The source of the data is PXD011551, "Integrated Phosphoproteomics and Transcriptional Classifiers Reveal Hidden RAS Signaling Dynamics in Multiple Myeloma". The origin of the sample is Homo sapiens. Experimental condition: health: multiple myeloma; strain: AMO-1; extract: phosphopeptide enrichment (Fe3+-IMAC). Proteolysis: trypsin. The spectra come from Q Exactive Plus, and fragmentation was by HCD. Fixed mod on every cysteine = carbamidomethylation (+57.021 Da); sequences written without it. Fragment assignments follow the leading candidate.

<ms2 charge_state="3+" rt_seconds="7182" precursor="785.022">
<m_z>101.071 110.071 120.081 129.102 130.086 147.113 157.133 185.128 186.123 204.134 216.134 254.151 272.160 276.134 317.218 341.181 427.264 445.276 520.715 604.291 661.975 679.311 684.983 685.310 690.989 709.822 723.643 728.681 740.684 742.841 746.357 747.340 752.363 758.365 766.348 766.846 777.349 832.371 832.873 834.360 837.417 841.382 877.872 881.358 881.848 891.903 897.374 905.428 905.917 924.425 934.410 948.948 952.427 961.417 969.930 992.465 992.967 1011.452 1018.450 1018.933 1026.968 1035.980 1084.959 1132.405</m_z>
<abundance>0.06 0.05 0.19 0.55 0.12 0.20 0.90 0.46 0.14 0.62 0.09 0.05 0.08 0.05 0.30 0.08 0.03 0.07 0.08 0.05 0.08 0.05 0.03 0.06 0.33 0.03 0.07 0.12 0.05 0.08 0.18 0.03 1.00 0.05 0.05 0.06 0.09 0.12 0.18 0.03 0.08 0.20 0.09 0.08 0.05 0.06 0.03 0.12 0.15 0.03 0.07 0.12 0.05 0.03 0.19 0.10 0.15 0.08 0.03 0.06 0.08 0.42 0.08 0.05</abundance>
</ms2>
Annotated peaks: 147.11 = y1, 204.13 = y2, 317.22 = y3, 445.28 = y4, 742.84 = y13^2+, 1084.96 = y19^2+, 723.64 = y19^3+, 185.13 = b2, 272.16 = b3, 881.36 = b16^2+, 129.10 = y1-18, 130.09 = y1-17, 186.12 = y2-18, 427.26 = y4-18, 777.35 = y14-98^2+, 841.38 = y15-98^2+, 881.85 = y15-17^2+, 905.43 = y16-98^2+, 948.95 = y17-98^2+, 992.47 = y18-98^2+, 1035.98 = y19-98^2+, 254.15 = b3-18, 341.18 = b4-18, 709.82 = b14-98^2+, 766.85 = b15-98^2+, 832.37 = b16-98^2+, 969.93 = b18-98^2+, 157.13 = a2, 752.36 = parent-98^3+, 216.13 = int. SK, 276.13 = int. FQ, 101.07 = Q immonium, 120.08 = F immonium, 832.87 = b16-98^2+ isotope, 992.97 = y18-98^2+ isotope
Best hit: ALSSSKQS(+79.97)SSSRDDNMFQIGK (0.85); or none of these (0.15)
Elemental formula: C92H154N29O39PS
Measured neutral mass: 2352.044 Da